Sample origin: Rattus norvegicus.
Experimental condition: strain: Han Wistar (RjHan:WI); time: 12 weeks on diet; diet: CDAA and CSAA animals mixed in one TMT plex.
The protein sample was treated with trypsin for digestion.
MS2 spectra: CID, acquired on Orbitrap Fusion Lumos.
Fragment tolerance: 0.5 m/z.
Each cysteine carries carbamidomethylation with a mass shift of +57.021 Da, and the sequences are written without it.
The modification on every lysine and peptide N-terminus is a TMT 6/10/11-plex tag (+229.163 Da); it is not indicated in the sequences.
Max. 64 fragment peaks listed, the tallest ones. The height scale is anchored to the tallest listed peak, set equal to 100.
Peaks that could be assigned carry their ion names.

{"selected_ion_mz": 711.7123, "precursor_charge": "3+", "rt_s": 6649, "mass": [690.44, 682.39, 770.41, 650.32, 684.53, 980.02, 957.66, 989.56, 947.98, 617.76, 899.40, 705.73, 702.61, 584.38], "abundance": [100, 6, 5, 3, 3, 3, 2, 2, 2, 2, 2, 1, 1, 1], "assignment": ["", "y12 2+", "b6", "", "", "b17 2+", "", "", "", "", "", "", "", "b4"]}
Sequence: GILAADESVGTM(+15.99)GNRLQR, probability 0.60; alternatively other, probability 0.40
Observed mass: 2132.115 Da